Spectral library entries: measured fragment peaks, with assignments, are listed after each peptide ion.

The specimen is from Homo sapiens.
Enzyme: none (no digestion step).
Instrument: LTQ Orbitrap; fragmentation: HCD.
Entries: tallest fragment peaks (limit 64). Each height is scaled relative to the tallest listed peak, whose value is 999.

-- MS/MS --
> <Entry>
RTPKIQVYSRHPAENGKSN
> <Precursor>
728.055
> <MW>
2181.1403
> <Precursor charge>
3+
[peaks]
110.071 (rel. int. 55) (imm(H))
129.102 (rel. int. 307)
133.060 (rel. int. 50) (y1)
186.123 (rel. int. 122) (internal GK)
203.065 (rel. int. 98) (y2-NH3)
220.092 (rel. int. 132) (y2)
283.138 (rel. int. 62)
348.186 (rel. int. 62) (y3)
398.262 (rel. int. 54)
412.260 (rel. int. 46) (b7^2+)
512.289 (rel. int. 45)
519.251 (rel. int. 84) (y5)
555.303 (rel. int. 54)
558.714 (rel. int. 57)
593.315 (rel. int. 92)
594.340 (rel. int. 63)
597.297 (rel. int. 63) (internal PAENGK)
612.324 (rel. int. 119)
615.357 (rel. int. 230) (b10^2+)
643.341 (rel. int. 66)
649.019 (rel. int. 94)
649.348 (rel. int. 374)
651.703 (rel. int. 51)
655.023 (rel. int. 638)
661.375 (rel. int. 48)
666.355 (rel. int. 57)
669.030 (rel. int. 84)
669.892 (rel. int. 105)
672.024 (rel. int. 202)
674.704 (rel. int. 84)
675.375 (rel. int. 96) (b11-NH3^2+)
678.031 (rel. int. 72)
678.363 (rel. int. 166)
683.886 (rel. int. 321) (b11^2+)
684.033 (rel. int. 548)
690.036 (rel. int. 44)
690.372 (rel. int. 69)
700.624 (rel. int. 62)
707.700 (rel. int. 56)
708.370 (rel. int. 48)
713.716 (rel. int. 44)
716.373 (rel. int. 169)
722.049 (rel. int. 290) (p-H2O^3+)
722.377 (rel. int. 999) (p-NH3^3+)
753.936 (rel. int. 62)
754.432 (rel. int. 71)
767.930 (rel. int. 155) (b13^2+)
799.352 (rel. int. 51) (y8-NH3)
816.381 (rel. int. 128) (y8)
818.450 (rel. int. 73)
832.452 (rel. int. 316) (b14^2+)
840.961 (rel. int. 46)
880.962 (rel. int. 54) (b15-NH3^2+)
889.471 (rel. int. 190) (b15^2+)
895.974 (rel. int. 72)
903.989 (rel. int. 128)
909.475 (rel. int. 79) (b16-NH3^2+)
917.983 (rel. int. 281) (b16^2+)
918.484 (rel. int. 371) (b16^2+ isotope)
926.499 (rel. int. 138)
962.996 (rel. int. 49) (y17^2+)
973.522 (rel. int. 66) (b17-NH3^2+)
982.030 (rel. int. 266) (b17^2+)
1140.555 (rel. int. 53)
Posterior probability: 99%